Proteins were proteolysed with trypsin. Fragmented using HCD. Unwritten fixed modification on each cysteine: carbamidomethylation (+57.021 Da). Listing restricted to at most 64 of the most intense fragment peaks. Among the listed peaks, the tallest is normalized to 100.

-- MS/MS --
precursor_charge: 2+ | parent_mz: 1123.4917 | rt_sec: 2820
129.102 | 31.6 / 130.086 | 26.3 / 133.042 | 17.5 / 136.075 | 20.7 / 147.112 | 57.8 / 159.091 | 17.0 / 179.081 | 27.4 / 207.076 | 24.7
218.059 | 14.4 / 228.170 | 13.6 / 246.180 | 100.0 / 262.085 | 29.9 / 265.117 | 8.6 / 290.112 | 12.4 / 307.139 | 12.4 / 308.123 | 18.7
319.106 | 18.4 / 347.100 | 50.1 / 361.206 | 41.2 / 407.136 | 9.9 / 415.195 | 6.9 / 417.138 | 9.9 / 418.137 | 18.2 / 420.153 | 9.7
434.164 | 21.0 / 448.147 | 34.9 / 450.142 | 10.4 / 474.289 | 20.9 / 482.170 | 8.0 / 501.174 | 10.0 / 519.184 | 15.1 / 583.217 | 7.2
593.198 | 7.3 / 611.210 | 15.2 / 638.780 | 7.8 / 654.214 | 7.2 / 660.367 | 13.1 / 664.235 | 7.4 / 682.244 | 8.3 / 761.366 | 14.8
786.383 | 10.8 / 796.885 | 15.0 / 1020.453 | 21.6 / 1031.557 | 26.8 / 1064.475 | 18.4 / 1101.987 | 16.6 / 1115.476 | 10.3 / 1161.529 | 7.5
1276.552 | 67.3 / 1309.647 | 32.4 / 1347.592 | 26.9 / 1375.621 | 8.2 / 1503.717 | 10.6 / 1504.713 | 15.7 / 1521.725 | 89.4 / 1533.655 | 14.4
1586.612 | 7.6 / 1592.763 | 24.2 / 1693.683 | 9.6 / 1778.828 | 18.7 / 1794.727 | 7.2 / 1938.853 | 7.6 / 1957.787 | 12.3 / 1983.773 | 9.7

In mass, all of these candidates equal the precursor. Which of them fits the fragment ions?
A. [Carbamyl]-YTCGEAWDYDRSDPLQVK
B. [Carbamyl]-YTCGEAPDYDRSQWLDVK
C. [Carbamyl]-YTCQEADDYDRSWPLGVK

The answer is B. The counts of b and y ions that match are 12 for A, 18 for B and 9 for C.

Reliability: very high
Peak annotations: 129.102 [y1-H2O+] | 130.086 [y1-NH3+] | 133.042 [imm(C(cam))] | 136.075 [imm(Y)] | 147.112 [y1+] | 159.091 [imm(W)] | 179.081 [a1+] | 207.076 [b1+] | 218.059 [CG internal] | 228.170 [y2-H2O+] | 246.180 [y2+] | 262.085 [TC internal] | 290.112 [b2-H2O+] | 308.123 [b2+] | 319.106 [TCG internal] | 347.100 [CGE internal] | 361.206 [y3+] | 415.195 [WLD internal] | 418.137 [CGEA internal] | 448.147 [TCGE internal] | 450.142 [b3-H2O+] | 474.289 [y4+] | 654.214 [b5+] | 660.367 [y5+] | 761.366 [y12++] | 796.885 [y13++] | 1020.453 [y17++] | 1031.557 [y8+] | 1309.647 [y10+] | 1503.717 [y12-H2O+] | 1504.713 [y12-H2O+ isotope] | 1521.725 [y12+] | 1586.612 [b13+] | 1592.763 [y13+] | 1778.828 [y15+] | 1938.853 [y16+] | 1983.773 [b16-NH3+]